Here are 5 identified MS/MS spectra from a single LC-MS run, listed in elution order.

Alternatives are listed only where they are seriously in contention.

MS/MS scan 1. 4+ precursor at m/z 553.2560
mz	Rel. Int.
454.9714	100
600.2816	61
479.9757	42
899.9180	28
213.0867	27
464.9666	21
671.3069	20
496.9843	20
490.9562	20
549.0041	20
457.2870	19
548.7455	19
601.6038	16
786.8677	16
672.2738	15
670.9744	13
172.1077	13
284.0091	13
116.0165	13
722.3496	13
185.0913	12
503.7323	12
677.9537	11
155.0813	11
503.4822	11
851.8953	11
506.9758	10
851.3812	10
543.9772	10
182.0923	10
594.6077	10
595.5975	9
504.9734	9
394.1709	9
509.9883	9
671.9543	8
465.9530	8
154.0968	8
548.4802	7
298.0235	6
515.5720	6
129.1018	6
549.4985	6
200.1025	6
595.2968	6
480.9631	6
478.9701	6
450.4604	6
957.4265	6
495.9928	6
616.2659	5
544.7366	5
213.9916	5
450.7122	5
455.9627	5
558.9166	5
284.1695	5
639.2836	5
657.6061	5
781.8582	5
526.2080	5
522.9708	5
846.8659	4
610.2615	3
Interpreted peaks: 457.29 y4, 722.35 y12++, 786.87 y13++ +E, 899.92 y15++ +PE, 600.28 y15+++, 957.43 y16++ +D, 670.97 y17+++ +P, 503.48 y17++++, 200.10 b2 +QA, 182.09 b2-H2O, 394.17 b4-H2O, 172.11 a2, 549.00 prec-NH3++++, 503.73 y17++++ iso1, 671.31 y17+++ iso1
Candidates, best first:
#1 QAPDPEEEENRDSQQPGKR: 90%
Share of listed intensity explained: 31%
Protein: Fanconi anemia group E protein (FANCE, Q9HB96)
Organism: Homo sapiens

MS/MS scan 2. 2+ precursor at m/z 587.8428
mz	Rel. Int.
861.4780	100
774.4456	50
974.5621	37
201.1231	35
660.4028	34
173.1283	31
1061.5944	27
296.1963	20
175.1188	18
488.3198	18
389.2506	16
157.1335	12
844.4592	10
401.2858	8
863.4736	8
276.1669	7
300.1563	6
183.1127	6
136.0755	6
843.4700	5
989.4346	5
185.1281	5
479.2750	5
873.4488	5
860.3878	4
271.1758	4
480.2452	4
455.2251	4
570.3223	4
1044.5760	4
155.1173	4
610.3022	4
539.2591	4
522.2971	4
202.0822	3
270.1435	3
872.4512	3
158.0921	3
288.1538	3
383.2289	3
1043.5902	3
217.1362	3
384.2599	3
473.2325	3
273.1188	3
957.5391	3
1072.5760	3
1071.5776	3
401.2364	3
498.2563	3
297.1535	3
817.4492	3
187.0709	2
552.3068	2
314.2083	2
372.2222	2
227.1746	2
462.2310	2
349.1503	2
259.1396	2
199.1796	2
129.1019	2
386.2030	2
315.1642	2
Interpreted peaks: 175.12 y1 +R, 276.17 y2 +T, 389.25 y3 +L, 488.32 y4 +V, 660.40 y6 +AT, 774.45 y7 +N, 861.48 y8 +S, 974.56 y9 +L, 1061.59 y10 +S, 201.12 b2 +LS, 314.21 b3 +L, 401.24 b4 +S, 158.09 y1-NH3, 259.14 y2-NH3, 372.22 y3-NH3, 843.47 y8-H2O, 844.46 y8-NH3, 957.54 y9-NH3, 479.28 y9-NH3++, 1043.59 y10-H2O, 1044.58 y10-NH3, 522.30 y10-H2O++, 183.11 b2-H2O, 296.20 b3-H2O, 383.23 b4-H2O, 498.26 b5-NH3, 173.13 a2, 202.08 int SN, 270.14 int SLS-H2O, 273.12 int SNA, 288.15 int SLS, 297.15 int LSN-H2O, 315.16 int LSN, 386.20 int LSNA
Candidates, best first:
#1 LSLSNATVLTR: 99%
Share of listed intensity explained: 79%
Protein: Fanconi anemia group E protein (FANCE, Q9HB96)
Organism: Homo sapiens

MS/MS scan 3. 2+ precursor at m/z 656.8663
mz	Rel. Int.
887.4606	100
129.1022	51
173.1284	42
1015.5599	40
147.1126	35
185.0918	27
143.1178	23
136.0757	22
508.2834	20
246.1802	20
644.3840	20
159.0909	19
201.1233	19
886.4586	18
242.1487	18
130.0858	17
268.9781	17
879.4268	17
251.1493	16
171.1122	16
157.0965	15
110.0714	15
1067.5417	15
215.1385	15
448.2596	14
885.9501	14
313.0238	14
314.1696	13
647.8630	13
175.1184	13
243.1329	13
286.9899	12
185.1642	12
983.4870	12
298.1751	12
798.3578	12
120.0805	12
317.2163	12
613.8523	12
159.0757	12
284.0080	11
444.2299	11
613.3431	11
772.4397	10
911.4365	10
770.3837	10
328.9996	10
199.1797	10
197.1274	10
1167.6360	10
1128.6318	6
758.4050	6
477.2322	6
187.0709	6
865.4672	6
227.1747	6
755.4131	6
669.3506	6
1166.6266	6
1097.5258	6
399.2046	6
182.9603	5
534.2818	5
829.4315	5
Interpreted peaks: 147.11 y1 +K, 246.18 y2 +V, 317.22 y3 +A, 448.26 y4 +M, 644.38 y6 +PV, 772.44 y7 +Q, 887.46 y8 +D, 444.23 y8++, 1015.56 y9 +K, 508.28 y9++, 1128.63 y10 +I, 613.34 y11++ +P, 185.09 b2 +SP, 298.18 b3 +I, 669.35 b6 +KDQ, 865.47 b8 +PV, 1067.54 b10 +MA, 534.28 b10++, 1166.63 b11 +V, 129.10 y1-H2O, 130.09 y1-NH3, 755.41 y7-NH3, 157.10 a2, 647.86 prec-H2O++, 143.12 int AV-CO, 171.11 int AV, 197.13 int PV, 399.20 int PVMA
Candidates, best first:
#1 SPIKDQPVMAVK: 99%
Share of listed intensity explained: 53%
Protein: Fanconi anemia group E protein (FANCE, Q9HB96)
Organism: Homo sapiens

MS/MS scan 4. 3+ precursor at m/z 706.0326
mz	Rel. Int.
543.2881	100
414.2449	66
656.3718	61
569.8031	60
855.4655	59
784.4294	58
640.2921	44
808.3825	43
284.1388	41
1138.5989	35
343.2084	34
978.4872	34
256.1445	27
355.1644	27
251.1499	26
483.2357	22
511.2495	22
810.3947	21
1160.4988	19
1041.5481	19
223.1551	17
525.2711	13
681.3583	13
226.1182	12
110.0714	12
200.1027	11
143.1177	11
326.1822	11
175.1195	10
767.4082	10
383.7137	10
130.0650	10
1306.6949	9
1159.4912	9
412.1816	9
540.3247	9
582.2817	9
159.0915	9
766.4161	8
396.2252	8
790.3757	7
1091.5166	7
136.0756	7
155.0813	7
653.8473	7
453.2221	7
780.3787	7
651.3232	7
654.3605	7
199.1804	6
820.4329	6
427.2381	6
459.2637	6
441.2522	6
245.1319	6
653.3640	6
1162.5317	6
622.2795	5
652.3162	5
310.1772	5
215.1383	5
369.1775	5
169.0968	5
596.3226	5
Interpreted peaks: 175.12 y1 +R, 343.21 y3 +PA, 414.24 y4 +A, 543.29 y5 +E, 656.37 y6 +L, 784.43 y7 +Q, 855.47 y8 +A, 1041.55 y9 +W, 1138.60 y10 +P, 569.80 y10++, 1306.69 y12 +PA, 653.85 y12++, 396.23 b5, 525.27 b6 +E, 582.28 b7 +G, 681.36 b8 +V, 810.39 b9 +E, 978.49 b11 +PA, 326.18 y3-NH3, 766.42 y7-H2O, 767.41 y7-NH3, 383.71 y7-H2O++, 596.32 y11-H2O++, 143.12 a2, 653.36 a8, 155.08 int PG, 169.10 int PA, 200.10 int AQ, 226.12 int PGA, 256.14 int PW-CO, 284.14 int PW, 369.18 int EAPA, 412.18 int PGAEG, 483.24 int PWAQ, 511.25 int PGAEGV, 651.32 int PAPWAQ, 159.09 imm W
Candidates, best first:
#1 GLPGAEGVEPAPWAQLEAPAR: 99%
Share of listed intensity explained: 73%
Protein: Fanconi anemia group E protein (FANCE, Q9HB96)
Organism: Homo sapiens

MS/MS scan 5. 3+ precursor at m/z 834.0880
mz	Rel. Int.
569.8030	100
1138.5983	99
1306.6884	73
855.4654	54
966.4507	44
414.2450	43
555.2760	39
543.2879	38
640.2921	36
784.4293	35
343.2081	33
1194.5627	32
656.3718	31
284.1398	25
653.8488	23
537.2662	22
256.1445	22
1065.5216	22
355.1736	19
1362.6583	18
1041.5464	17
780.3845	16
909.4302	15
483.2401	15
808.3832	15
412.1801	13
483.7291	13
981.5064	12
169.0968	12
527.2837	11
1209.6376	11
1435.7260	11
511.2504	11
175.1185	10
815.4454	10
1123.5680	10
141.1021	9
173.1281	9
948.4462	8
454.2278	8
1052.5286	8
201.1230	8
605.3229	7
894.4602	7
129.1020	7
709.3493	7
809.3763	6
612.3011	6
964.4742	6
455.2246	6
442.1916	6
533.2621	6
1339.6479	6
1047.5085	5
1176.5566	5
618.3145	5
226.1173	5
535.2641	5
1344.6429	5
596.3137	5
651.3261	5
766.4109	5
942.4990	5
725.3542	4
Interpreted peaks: 175.12 y1 +R, 343.21 y3 +PA, 414.25 y4 +A, 543.29 y5 +E, 656.37 y6 +L, 784.43 y7 +Q, 855.47 y8 +A, 1041.55 y9 +W, 1138.60 y10 +P, 569.80 y10++, 1209.64 y11 +A, 605.32 y11++, 1306.69 y12 +P, 653.85 y12++, 1435.73 y13 +E, 442.19 b5, 555.28 b6 +L, 709.35 b8 +PG, 780.38 b9 +A, 909.43 b10 +E, 966.45 b11 +G, 1065.52 b12 +V, 1194.56 b13 +E, 1362.66 b15 +PA, 596.31 y11-H2O++, 537.27 b6-H2O, 948.45 b11-H2O, 1047.51 b12-H2O, 1176.56 b13-H2O, 1344.64 b15-H2O, 527.28 a6, 141.10 int PA-CO, 169.10 int PA, 226.12 int PGA, 256.14 int PW-CO, 284.14 int PW, 355.17 int APW, 412.18 int PGAEG, 454.23 int PDAGL, 511.25 int PGAEGV, 651.33 int PAPWAQ
Candidates, best first:
#1 TPDAGLPGAEGVEPAPWAQLEAPAR: 95%
Share of listed intensity explained: 82%
Protein: Fanconi anemia group E protein (FANCE, Q9HB96)
Organism: Homo sapiens

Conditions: Species sampled: Homo sapiens. Fragmentation | HCD.